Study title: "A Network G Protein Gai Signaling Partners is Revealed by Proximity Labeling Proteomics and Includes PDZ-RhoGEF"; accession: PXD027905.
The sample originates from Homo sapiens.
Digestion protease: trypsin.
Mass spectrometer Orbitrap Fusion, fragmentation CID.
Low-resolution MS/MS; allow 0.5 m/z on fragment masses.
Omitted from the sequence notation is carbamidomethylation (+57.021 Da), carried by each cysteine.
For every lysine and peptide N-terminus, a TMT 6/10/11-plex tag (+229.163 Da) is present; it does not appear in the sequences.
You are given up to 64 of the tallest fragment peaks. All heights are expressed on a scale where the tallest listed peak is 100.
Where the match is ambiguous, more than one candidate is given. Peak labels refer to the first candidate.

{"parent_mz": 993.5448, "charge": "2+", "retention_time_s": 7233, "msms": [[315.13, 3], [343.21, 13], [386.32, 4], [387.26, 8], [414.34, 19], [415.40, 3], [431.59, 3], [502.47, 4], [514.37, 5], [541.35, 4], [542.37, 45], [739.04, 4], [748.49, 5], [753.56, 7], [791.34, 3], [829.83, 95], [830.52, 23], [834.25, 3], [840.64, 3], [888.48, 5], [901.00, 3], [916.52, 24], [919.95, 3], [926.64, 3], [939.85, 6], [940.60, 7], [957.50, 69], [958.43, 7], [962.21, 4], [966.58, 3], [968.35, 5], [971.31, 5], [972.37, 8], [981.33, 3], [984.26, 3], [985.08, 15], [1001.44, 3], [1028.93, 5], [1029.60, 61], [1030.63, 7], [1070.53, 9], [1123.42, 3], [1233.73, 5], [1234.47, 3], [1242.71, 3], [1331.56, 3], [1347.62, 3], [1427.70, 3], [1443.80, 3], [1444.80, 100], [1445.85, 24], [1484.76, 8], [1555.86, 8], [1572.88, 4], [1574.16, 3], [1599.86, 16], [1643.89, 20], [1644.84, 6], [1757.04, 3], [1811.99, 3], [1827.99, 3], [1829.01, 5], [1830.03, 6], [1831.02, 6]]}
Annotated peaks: {"y3 +VLR": 387.26, "y8": 957.50, "y9 +I": 1070.53, "y10 +Y": 1233.73, "y11 +N": 1347.62, "y12 +P": 1444.80, "y13 +Q": 1572.88, "y14 +A": 1643.89, "b1 +I": 343.21, "b2 +A": 414.34, "b3 +Q": 542.37, "b5 +PN": 753.56, "b6 +Y": 916.52, "b7 +I": 1029.60, "b11": 1484.76, "b12 +D": 1599.86, "b14 +VL": 1811.99, "y12-NH3": 1427.70, "y13-NH3": 1555.86, "a2": 386.32, "a3": 514.37, "a6": 888.48, "b2 13C": 415.40, "y8 13C": 958.43, "b7 13C": 1030.63, "y12 13C": 1445.85, "y14 13C": 1644.84}
Peptide: IAQPNYIPTQQ[+0.9840]DVLR
Match confidence: 65%
Next best: IAQPNYIPTQ[+0.9840]QDVLR - 30%
Same sequence; the site is what is uncertain.
From protein: Guanine nucleotide-binding protein G(i) subunit alpha-1 (GNAI1, P63096) | Position in protein: 162-176